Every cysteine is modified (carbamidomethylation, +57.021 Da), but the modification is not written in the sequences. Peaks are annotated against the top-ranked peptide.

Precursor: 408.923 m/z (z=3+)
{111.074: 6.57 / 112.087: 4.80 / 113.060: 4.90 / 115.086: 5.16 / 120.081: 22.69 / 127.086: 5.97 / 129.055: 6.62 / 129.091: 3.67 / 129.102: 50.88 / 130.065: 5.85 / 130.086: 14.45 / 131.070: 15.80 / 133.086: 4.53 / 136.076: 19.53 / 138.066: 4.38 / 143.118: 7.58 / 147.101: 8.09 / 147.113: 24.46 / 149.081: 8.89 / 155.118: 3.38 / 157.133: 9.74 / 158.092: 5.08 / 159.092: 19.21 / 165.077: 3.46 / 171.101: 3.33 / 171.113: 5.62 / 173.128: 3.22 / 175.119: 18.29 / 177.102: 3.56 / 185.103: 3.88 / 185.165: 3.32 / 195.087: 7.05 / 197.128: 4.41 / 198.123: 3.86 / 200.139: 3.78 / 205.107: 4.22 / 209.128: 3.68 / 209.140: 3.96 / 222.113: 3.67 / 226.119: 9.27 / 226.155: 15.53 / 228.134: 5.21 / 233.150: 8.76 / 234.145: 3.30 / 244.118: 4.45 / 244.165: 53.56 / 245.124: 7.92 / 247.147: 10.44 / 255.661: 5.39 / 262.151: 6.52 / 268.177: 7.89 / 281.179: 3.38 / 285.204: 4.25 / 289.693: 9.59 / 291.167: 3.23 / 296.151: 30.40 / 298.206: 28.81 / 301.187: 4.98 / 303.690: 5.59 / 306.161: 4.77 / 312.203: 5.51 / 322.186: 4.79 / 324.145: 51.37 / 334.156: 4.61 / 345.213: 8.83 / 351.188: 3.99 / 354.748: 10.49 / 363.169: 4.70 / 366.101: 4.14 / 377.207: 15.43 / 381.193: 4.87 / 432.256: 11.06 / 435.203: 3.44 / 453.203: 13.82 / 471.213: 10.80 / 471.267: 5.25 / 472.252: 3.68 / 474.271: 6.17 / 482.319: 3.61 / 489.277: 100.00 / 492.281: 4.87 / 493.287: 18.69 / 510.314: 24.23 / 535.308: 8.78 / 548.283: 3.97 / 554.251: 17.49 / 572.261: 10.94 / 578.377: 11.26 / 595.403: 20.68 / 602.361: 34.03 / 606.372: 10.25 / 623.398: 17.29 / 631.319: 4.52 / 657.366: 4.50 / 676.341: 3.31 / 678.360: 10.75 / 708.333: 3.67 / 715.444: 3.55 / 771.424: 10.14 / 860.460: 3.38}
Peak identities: y_1 +R 175.119, y_2 +S 262.151, y_4 +GL 432.256, y_5 +G 489.277, y_6 +L 602.361, y_7 +I 715.444, b_2 +KR 285.204, b_4 +PQ 510.314, b_4(2+) 255.661, b_5 +I 623.398, b_5(2+) 312.203, y_1-NH3 158.092, y_2-NH3 245.124, y_5-H2O 471.267, y_5-NH3 472.252, b_2-NH3 268.177, b_4-NH3 493.287, b_4-NH3(2+) 247.147, b_5-NH3 606.372, b_5-NH3(2+) 303.690, a_4 482.319, a_5 595.403, int LGG 228.134, R-NH3 immonium 112.087
Call: KRPQILGGLSR
Estimated confidence: 99%
Modified residues: none
Calculated monoisotopic mass: 1223.7462 Da
Explained intensity: 31%
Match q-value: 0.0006
Neutral mass: 1223.747 Da

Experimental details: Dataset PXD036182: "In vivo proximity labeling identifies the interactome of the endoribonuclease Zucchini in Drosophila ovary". The sample is from Drosophila melanogaster. Sample conditions: material: ovary; genotype: transgenic Zucchini-TurboID; treatment: bait: Zucchini-TurboID; extract: streptavidin-enriched biotinylated peptides. The peptides come from proteins digested with trypsin. Instrument: Orbitrap Eclipse, HCD.